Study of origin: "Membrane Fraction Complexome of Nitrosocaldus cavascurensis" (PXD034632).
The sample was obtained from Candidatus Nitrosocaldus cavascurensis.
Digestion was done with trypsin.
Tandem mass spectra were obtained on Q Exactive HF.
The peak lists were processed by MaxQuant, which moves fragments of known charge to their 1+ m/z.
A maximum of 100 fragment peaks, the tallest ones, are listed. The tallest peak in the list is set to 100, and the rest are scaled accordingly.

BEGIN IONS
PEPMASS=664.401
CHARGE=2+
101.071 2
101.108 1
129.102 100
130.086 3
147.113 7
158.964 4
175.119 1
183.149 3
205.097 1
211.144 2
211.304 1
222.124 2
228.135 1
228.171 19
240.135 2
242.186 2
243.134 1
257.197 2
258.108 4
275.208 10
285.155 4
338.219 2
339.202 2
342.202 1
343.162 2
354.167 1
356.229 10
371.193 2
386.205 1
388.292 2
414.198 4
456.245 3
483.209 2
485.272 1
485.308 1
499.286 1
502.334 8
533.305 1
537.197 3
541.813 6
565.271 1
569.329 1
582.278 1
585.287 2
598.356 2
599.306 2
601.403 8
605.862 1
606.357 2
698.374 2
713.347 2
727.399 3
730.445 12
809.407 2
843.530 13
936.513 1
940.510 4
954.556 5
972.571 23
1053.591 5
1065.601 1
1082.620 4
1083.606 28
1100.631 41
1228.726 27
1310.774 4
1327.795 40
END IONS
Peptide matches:
  VKQEIEVNIKK (confidence 99%)
Mods: none
Formula: C59H106N16O18
Monoisotopic mass: 1326.7871 Da
Intensity explained: 89%
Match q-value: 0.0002
Source protein: Fe-S oxidoreductase (NCAV_0726, A0A2K5AQL7)
Location: 300-310
Species: Candidatus Nitrosocaldus
Precursor neutral mass: 1326.787 Da
Annotation: 101.071 immonium Q | 101.108 immonium K | 129.102 y1-H2O | 130.086 y1-NH3 | 147.113 y1 | 211.144 b2-NH3 | 228.135 int. NI | 228.171 b2 | 242.186 int. IK | 243.134 int. EI | 257.197 y2-H2O | 258.108 int. QE | 275.208 y2 | 338.219 b3-H2O | 339.202 b3-NH3 | 342.202 int. IEV | 343.162 int. EVN | 356.229 b3 | 371.193 int. QEI | 386.205 int. KQE | 388.292 y3 | 456.245 int. IEVN | 485.272 b4 | 485.308 y4-NH3 | 499.286 int. KQEI | 502.334 y4 | 541.813 y9-H2O²⁺ | 598.356 b5 | 601.403 y5 | 605.862 y10-H2O²⁺ | 606.357 y10-NH3²⁺ | 727.399 b6 | 730.445 y6 | 843.530 y7 | 940.510 b8 | 954.556 y8-H2O | 972.571 y8 | 1053.591 b9 | 1082.620 y9-H2O | 1083.606 y9-NH3 | 1100.631 y9 | 1228.726 y10 | 1327.795 parent